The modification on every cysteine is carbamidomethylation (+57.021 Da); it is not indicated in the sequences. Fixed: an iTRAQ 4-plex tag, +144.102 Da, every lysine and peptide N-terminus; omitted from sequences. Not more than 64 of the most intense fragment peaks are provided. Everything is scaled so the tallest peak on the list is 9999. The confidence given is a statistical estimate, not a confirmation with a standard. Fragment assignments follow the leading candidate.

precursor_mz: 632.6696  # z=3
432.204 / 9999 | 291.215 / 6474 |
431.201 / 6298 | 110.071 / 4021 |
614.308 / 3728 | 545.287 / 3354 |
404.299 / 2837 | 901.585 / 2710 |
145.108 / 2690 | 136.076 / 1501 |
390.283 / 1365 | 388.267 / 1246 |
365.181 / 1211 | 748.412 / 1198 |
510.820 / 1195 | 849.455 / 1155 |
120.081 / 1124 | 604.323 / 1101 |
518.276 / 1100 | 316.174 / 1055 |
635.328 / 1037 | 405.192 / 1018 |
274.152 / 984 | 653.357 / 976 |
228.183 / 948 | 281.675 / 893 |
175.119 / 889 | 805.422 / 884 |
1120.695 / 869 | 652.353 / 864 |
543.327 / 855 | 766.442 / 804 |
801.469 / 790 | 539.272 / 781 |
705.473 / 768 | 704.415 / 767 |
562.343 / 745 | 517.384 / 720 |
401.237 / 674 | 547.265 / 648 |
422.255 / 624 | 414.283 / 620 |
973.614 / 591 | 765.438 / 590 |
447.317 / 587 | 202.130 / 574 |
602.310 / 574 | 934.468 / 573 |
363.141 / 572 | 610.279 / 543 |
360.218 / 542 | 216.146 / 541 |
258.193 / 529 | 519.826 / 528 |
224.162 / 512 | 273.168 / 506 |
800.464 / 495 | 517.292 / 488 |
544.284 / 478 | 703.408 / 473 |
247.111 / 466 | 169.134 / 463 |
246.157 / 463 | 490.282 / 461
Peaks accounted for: 120.081: immonium F; 145.108: intact tag; 224.162: y2++; 258.193: b1+; 281.675: y3++; 291.215: y1+; 414.283: b3+; 447.317: y2+; 543.327: b4+; 562.343: y3+; 748.412: y5+; 805.422: b6+; 849.455: y6+; 934.468: b7+
Leading candidate: LGVEFDEITADDRK
Match probability: 0.99
Runners-up: none close
Chemical formula: C77[13C]6H134N20[15N]2O28
Mass error: -0.5 ppm
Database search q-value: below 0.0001
Protein: Fatty acid-binding protein, adipocyte (Fabp4, P04117)
Residues: 67-80
Species: Mus musculus
Measured neutral mass: 1894.987 Da

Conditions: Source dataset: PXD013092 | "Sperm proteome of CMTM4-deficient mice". The material is from Mus musculus. The sample: material: sperm; itraq mix: Cmtm4 knockout and wild type. The digestion used trypsin. Recorded on Q Exactive.